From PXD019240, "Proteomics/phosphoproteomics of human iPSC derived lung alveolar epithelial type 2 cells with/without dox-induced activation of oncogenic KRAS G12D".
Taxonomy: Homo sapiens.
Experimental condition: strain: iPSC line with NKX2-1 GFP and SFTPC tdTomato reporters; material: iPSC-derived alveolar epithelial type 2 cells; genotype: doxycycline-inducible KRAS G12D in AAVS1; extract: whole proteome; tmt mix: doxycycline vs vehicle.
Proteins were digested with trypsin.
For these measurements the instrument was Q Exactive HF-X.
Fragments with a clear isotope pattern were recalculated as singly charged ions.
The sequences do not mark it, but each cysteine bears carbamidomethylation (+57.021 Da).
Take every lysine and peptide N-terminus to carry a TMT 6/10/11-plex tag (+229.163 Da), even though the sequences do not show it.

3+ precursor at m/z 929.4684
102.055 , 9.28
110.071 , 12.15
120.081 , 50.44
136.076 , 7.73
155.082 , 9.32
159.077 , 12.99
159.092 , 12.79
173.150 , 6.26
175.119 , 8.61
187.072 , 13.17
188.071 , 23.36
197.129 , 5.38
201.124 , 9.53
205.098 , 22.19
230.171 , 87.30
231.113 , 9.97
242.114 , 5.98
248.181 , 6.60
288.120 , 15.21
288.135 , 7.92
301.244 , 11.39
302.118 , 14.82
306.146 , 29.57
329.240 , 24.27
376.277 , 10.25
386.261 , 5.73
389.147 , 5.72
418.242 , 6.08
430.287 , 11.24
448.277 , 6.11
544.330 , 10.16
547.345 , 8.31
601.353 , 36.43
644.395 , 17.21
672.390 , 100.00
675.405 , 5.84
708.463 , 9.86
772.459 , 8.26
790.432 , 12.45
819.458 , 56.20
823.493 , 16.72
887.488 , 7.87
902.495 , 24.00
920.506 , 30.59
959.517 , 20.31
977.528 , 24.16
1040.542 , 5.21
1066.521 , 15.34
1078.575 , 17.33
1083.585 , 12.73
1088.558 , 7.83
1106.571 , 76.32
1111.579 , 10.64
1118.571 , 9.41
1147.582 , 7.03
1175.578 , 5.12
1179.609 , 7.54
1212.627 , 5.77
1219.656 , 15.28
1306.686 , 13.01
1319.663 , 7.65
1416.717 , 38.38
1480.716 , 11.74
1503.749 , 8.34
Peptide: VTNGAFTGEISP[Oxidation]GMIKDCGATW (70%); else VTNGAFTGEISPGM[Oxidation]IKDCGATW (25%)
The fragments leave the site open.
Species: Homo sapiens | Measured neutral mass: 2785.383 Da
Assignments under the best match:
102.055 , 9.28 = imm(E)
110.071 , 12.15 = ?
120.081 , 50.44 = imm(F)
136.076 , 7.73 = ?
155.082 , 9.32 = ?
159.077 , 12.99 = int TG
159.092 , 12.79 = imm(W)
173.150 , 6.26 = ?
175.119 , 8.61 = ?
187.072 , 13.17 = int GE
188.071 , 23.36 = ?
197.129 , 5.38 = ?
201.124 , 9.53 = int IS
205.098 , 22.19 = y(1)
230.171 , 87.30 = whole tag
231.113 , 9.97 = ?
242.114 , 5.98 = ?
248.181 , 6.60 = ?
288.120 , 15.21 = int TGE
288.135 , 7.92 = y(2)-H2O
301.244 , 11.39 = a(1)
302.118 , 14.82 = int P[Oxidation]GM
306.146 , 29.57 = y(2)
329.240 , 24.27 = b(1)
376.277 , 10.25 = ?
386.261 , 5.73 = ?
389.147 , 5.72 = int SP[Oxidation]GM
418.242 , 6.08 = ?
430.287 , 11.24 = b(2)
448.277 , 6.11 = ?
544.330 , 10.16 = b(3)
547.345 , 8.31 = ?
601.353 , 36.43 = b(4)
644.395 , 17.21 = a(5)
672.390 , 100.00 = b(5)
675.405 , 5.84 = ?
708.463 , 9.86 = ?
772.459 , 8.26 = int P[Oxidation]GMIK
790.432 , 12.45 = ?
819.458 , 56.20 = b(6)
823.493 , 16.72 = ?
887.488 , 7.87 = int P[Oxidation]GMIKD
902.495 , 24.00 = b(7)-H2O
920.506 , 30.59 = b(7)
959.517 , 20.31 = b(8)-H2O
977.528 , 24.16 = b(8)
1040.542 , 5.21 = ?
1066.521 , 15.34 = y(7)
1078.575 , 17.33 = a(9)
1083.585 , 12.73 = ?
1088.558 , 7.83 = b(9)-H2O
1106.571 , 76.32 = b(9)
1111.579 , 10.64 = ?
1118.571 , 9.41 = ?
1147.582 , 7.03 = ?
1175.578 , 5.12 = ?
1179.609 , 7.54 = y(8)
1212.627 , 5.77 = ?
1219.656 , 15.28 = b(10)
1306.686 , 13.01 = b(11)
1319.663 , 7.65 = ?
1416.717 , 38.38 = ?
1480.716 , 11.74 = y(11)
1503.749 , 8.34 = ?